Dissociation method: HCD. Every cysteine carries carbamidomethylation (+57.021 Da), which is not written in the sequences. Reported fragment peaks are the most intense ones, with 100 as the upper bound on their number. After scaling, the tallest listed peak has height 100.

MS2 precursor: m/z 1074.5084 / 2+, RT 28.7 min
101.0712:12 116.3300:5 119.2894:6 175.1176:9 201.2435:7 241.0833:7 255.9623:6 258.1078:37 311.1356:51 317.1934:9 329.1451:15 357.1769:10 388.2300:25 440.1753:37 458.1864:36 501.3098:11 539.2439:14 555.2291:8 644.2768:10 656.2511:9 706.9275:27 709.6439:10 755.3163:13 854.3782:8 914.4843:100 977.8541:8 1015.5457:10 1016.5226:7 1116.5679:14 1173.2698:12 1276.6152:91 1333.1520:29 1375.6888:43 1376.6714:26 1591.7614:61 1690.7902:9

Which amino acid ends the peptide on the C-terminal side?
Arginine (R)

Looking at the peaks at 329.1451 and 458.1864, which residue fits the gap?
The two peaks differ by 129.0413; this matches glutamate (E), residue mass 129.0426.

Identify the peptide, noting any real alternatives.
EAQEVSEVCTTPGCVIAAAR (firm, 99%)

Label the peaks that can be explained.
{"imm. Q": 101.0712, "y1": 175.1176, "int. QE": 258.1078, "b3-H2O": 311.1356, "y3": 317.1934, "b3": 329.1451, "int. QEV": 357.1769, "y4": 388.2300, "b4-H2O": 440.1753, "b4": 458.1864, "y5": 501.3098, "b5-H2O": 539.2439, "b6": 644.2768, "b7-H2O": 755.3163, "b8-H2O": 854.3782, "y9": 914.4843, "y10": 1015.5457, "y11": 1116.5679, "y12": 1276.6152, "y13": 1375.6888, "y15": 1591.7614}

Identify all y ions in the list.
y1, y3, y4, y5, y9, y10, y11, y12, y13 and y15.

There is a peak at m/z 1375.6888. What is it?
mz=1375.6888; ion=y13; description=the last 13 residues (VCTTPGCVIAAAR), charge 1+

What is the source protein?
Membrane metallo-endopeptidase-like 1 (MMEL1, Q495T6), residues 81 to 100.